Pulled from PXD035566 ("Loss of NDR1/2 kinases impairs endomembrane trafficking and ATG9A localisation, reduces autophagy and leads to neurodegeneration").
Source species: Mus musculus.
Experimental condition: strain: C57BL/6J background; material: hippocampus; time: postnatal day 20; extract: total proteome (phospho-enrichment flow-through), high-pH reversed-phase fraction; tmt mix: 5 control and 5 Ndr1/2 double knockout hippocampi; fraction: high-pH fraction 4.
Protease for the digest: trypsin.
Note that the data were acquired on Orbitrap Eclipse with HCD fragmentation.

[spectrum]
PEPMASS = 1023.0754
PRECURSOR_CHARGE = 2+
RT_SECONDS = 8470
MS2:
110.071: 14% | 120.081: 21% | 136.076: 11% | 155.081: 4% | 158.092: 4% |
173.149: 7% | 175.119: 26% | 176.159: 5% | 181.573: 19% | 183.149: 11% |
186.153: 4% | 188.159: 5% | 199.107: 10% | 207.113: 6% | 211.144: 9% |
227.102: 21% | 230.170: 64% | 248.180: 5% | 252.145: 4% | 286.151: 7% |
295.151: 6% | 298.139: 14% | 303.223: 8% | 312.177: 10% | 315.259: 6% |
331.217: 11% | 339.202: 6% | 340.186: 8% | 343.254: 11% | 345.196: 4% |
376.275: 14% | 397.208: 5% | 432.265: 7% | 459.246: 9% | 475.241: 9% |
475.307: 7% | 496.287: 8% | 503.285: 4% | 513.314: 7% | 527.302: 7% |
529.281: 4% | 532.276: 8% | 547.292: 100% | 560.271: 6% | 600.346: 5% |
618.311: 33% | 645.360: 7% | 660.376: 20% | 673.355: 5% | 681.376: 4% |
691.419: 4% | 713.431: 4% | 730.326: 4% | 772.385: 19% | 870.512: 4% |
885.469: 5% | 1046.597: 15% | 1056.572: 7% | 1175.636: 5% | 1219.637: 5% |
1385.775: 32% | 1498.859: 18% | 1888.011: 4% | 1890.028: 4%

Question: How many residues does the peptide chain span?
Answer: Residues: 16.

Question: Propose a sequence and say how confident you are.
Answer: (+229.16)-TTDIPLEGYLLSPIQR (near certain, 99%)

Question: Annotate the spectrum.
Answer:
136.076 → imm. Y
158.092 → y1-NH3
175.119 → y1
183.149 → IP-CO internal
211.144 → IP internal
230.170 → whole tag
286.151 → y2-NH3
303.223 → a1
331.217 → b1
339.202 → PIQ internal
340.186 → PLE internal
397.208 → PLEG internal
432.265 → b2
496.287 → y4-NH3
513.314 → y4
529.281 → b3-H2O
547.292 → b3
560.271 → PLEGY internal
600.346 → y5
660.376 → b4
673.355 → PLEGYL internal
713.431 → y6
870.512 → b6
1046.597 → y9
1056.572 → b8
1175.636 → y10
1219.637 → b9
1385.775 → y12
1498.859 → y13